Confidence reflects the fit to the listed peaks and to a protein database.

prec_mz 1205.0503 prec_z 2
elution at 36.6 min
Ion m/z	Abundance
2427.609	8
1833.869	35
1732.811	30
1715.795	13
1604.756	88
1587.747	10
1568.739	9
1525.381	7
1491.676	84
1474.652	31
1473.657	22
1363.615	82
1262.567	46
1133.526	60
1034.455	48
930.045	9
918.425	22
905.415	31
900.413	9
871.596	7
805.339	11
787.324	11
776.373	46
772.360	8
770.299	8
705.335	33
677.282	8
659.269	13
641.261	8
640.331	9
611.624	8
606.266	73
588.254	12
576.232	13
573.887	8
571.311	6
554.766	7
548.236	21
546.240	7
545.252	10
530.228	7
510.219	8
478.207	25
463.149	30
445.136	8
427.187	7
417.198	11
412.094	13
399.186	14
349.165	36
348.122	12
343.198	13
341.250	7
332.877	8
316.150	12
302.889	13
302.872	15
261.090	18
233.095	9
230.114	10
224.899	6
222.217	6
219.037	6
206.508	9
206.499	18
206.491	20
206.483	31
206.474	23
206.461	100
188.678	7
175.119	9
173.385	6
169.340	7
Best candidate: MESDLTQLQTEVEEAVQEC[+71.0371]R
How sure: good
Modified residues: propionamide on C19; Formula: C97H161N27O40S2; Monoisotopic mass: 2408.0836 Da; Precursor error: +1.0 ppm; Share of listed intensity explained: 69%; Backbone bonds with an ion: 18 of 19; Residues whose order the peaks leave open: M1-E2
Assigned peaks: 1604.76 [y13], 1491.68 [y12], 1363.62 [y11], 606.27 [y4], 1133.53 [y9], 1034.46 [y8], 1262.57 [y10], 776.37 [y6], 349.17 [y2], 1833.87 [y15], 705.34 [y5], 1474.65 [y12-NH3], 905.42 [y7], 463.15 [b4], 1732.81 [y14], 478.21 [y3], 1473.66 [y12-H2O], 918.43 [b8], 548.24 [a5], 261.09 [b2], 343.20 [int(LTQ)], 576.23 [b5], 659.27 [b6-H2O], 1715.80 [y14-NH3], 348.12 [b3], 588.25 [y4-H2O], 316.15 [int(SDL)], 787.32 [b7-H2O], 805.34 [b7], 417.20 [int(SDLT)], 230.11 [int(TQ)], 175.12 [y1], 233.10 [a2], 900.41 [b8-H2O], 677.28 [b6], 445.14 [b4-H2O]

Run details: Sample species: Mus musculus. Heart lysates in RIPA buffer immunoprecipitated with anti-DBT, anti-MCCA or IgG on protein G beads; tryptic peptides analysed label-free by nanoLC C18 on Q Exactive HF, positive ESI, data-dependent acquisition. Sample details: genotype: wild type; treatment: IgG control pull-down. The digesting enzyme was trypsin. The peptide ions were fragmented by HCD.